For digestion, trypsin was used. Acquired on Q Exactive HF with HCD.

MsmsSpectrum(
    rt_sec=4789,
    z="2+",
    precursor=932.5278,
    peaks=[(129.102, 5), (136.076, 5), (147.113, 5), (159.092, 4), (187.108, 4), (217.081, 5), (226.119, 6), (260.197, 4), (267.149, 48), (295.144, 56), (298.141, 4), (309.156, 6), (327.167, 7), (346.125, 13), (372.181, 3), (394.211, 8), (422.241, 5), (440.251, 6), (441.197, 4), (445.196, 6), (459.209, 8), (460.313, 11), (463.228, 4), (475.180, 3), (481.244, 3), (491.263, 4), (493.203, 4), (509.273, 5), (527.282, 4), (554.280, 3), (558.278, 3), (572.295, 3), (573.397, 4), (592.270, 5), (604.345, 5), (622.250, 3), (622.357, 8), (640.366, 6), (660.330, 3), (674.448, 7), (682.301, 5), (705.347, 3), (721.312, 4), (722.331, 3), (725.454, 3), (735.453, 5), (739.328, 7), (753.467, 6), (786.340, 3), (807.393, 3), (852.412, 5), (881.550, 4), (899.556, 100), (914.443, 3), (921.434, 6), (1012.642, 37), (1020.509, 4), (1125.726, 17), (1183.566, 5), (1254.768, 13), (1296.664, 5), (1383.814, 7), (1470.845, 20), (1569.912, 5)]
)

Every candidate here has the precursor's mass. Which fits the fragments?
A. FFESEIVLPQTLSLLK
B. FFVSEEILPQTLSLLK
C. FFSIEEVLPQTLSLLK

Answer: B

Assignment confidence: almost certain, 99%
Fragment annotation: y1-H2O = 129.102 | y1 = 147.113 | VS internal = 187.108 | SE internal = 217.081 | PQ internal = 226.119 | y2 = 260.197 | a2 = 267.149 | b2 = 295.144 | PQT-H2O internal = 309.156 | PQT internal = 327.167 | SEE internal = 346.125 | b3 = 394.211 | LPQT internal = 440.251 | VSEE internal = 445.196 | SEEI internal = 459.209 | y4 = 460.313 | b4 = 481.244 | PQTLS internal = 527.282 | y5 = 573.397 | PQTLSL internal = 640.366 | y6 = 674.448 | b6 = 739.328 | b7 = 852.412 | y8-H2O = 881.550 | y8 = 899.556 | y9 = 1012.642 | y10 = 1125.726 | y11 = 1254.768 | y12 = 1383.814 | y13 = 1470.845 | y14 = 1569.912